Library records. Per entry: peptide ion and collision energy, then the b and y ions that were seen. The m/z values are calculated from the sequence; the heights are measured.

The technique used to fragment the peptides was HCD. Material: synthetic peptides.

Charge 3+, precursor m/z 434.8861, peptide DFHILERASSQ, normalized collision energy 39
Masse 147.076 Int. 23 <y1>
Masse 234.108 Int. 2 <y2>
Masse 263.103 Int. 2 <b2>
Masse 400.162 Int. 100 <b3>
Masse 456.240 Int. 18 <b7²⁺>
Masse 491.759 Int. 6 <b8²⁺>
Masse 513.246 Int. 16 <b4>
Masse 535.275 Int. 5 <b9²⁺>
Masse 548.279 Int. 3 <y5>
Masse 626.330 Int. 13 <b5>
Masse 677.321 Int. 1 <y6>
Masse 755.372 Int. 3 <b6>
Masse 982.510 Int. 1 <b8>
Masse 1069.542 Int. 1 <b9>

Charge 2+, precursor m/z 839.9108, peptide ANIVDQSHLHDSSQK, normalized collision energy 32
Masse 186.087 Int. 100 <b2>
Masse 299.171 Int. 71 <b3>
Masse 449.235 Int. 31 <y4>
Masse 564.262 Int. 15 <y5>
Masse 690.829 Int. 37 <y12²⁺>
Masse 701.321 Int. 45 <y6>
Masse 728.357 Int. 13 <b7>
Masse 747.371 Int. 12 <y13²⁺>
Masse 814.405 Int. 24 <y7>
Masse 951.464 Int. 20 <y8>
Masse 978.500 Int. 22 <b9>
Masse 1038.496 Int. 34 <y9>
Masse 1115.559 Int. 21 <b10>
Masse 1230.586 Int. 30 <b11>
Masse 1281.582 Int. 70 <y11>
Masse 1380.650 Int. 26 <y12>

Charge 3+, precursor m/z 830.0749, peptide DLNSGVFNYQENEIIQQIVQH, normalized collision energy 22
Masse 156.077 Int. 33 <y1>
Masse 229.118 Int. 13 <b2>
Masse 284.135 Int. 21 <y2>
Masse 343.161 Int. 23 <b3>
Masse 376.706 Int. 17 <y6²⁺>
Masse 383.204 Int. 74 <y3>
Masse 430.193 Int. 20 <b4>
Masse 433.248 Int. 28 <y7²⁺>
Masse 487.215 Int. 12 <b5>
Masse 489.790 Int. 17 <y8²⁺>
Masse 496.288 Int. 28 <y4>
Masse 586.283 Int. 60 <b6>
Masse 611.333 Int. 13 <y10²⁺>
Masse 624.346 Int. 41 <y5>
Masse 675.854 Int. 10 <y11²⁺>
Masse 733.352 Int. 19 <b7>
Masse 739.884 Int. 11 <y12²⁺>
Masse 752.405 Int. 82 <y6>
Masse 821.415 Int. 26 <y13²⁺>
Masse 865.489 Int. 100 <y7>
Masse 878.437 Int. 14 <y14²⁺>
Masse 951.971 Int. 55 <y15²⁺>
Masse 978.573 Int. 29 <y8>
Masse 1010.458 Int. 15 <b9>
Masse 1030.016 Int. 15 <y17²⁺>
Masse 1073.532 Int. 15 <y18²⁺>

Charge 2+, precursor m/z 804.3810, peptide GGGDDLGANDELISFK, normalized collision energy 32
Masse 115.050 Int. 3 <b2>
Masse 147.113 Int. 28 <y1>
Masse 172.072 Int. 8 <b3>
Masse 287.099 Int. 22 <b4>
Masse 294.181 Int. 19 <y2>
Masse 381.213 Int. 61 <y3>
Masse 402.126 Int. 23 <b5>
Masse 494.297 Int. 29 <y4>
Masse 607.381 Int. 15 <y5>
Masse 736.424 Int. 9 <y6>
Masse 851.451 Int. 15 <y7>
Masse 965.494 Int. 29 <y8>
Masse 1036.531 Int. 22 <y9>
Masse 1093.552 Int. 100 <y10>
Masse 1206.636 Int. 20 <y11>
Masse 1321.663 Int. 8 <y12>

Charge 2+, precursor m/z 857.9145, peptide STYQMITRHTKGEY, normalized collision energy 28
Masse 189.087 Int. 6 <b2>
Masse 352.150 Int. 6 <b3>
Masse 480.209 Int. 10 <b4>
Masse 496.240 Int. 27 <y4>
Masse 496.251 Int. 27 <y8²⁺>
Masse 597.288 Int. 15 <y5>
Masse 610.298 Int. 8 <b10²⁺>
Masse 611.249 Int. 7 <b5>
Masse 674.346 Int. 58 <b11²⁺>
Masse 682.343 Int. 12 <y11²⁺>
Masse 702.856 Int. 27 <b12²⁺>
Masse 734.347 Int. 10 <y6>
Masse 763.875 Int. 34 <y12²⁺>
Masse 767.378 Int. 100 <b13²⁺>
Masse 890.448 Int. 10 <y7>
Masse 981.482 Int. 15 <b8>
Masse 991.496 Int. 39 <y8>
Masse 1104.580 Int. 26 <y9>
Masse 1118.541 Int. 16 <b9>
Masse 1219.589 Int. 14 <b10>
Masse 1235.620 Int. 22 <y10>
Masse 1363.679 Int. 8 <y11>